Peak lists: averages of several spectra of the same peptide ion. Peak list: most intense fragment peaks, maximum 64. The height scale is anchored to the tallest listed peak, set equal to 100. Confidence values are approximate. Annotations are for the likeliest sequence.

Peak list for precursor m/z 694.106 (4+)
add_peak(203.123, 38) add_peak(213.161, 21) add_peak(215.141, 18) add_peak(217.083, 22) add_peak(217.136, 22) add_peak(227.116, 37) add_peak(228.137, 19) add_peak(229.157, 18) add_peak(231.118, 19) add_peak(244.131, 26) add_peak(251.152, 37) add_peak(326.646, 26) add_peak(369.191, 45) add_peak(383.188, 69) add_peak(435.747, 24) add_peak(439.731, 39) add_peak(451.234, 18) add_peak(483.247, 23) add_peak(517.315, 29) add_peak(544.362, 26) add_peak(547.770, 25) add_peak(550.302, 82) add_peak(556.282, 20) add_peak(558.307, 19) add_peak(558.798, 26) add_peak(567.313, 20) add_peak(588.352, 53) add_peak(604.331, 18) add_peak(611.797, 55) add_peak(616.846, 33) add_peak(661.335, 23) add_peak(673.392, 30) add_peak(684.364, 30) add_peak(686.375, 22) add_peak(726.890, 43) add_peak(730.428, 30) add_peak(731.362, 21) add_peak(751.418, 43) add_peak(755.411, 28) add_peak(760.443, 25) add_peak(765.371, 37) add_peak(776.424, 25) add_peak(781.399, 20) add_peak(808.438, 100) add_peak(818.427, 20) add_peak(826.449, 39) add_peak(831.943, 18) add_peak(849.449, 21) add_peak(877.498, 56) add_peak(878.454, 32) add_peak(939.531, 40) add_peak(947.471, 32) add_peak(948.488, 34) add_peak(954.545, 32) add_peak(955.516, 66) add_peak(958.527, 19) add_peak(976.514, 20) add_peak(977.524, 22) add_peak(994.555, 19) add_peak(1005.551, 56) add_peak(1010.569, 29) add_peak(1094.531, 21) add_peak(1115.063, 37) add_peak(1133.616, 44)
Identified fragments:
808.438	y8-H2O
383.188	b6^2
611.797	b10^2
726.890	y14^2
939.531	y9
826.449	y8
439.731	b7^2
227.116	y2
765.371	b6
948.488	y18^2
947.471	b8-H2O
878.454	b7
684.364	y6
1010.569	y10
755.411	y7
326.646	b5^2
776.424	y15^2
547.770	b9^2
661.335	b11^2
483.247	b8^2
217.083	int(SE)
731.362	b13-H2O^2
1094.531	b9
228.137	int(QV)
831.943	y16-NH3^2
Plausible peptides:
- DDHRQLLSEQVSAFHALAASLKEHA (99%)
Mods: none
Chemical formula: C120H189N37O39
Intensity explained: 42%
Residues the ladder does not order: D1-Q5, S12-H15, S20-E23, H24-A25

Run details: The sample was taken from Escherichia coli. The technique used to fragment the peptides was HCD.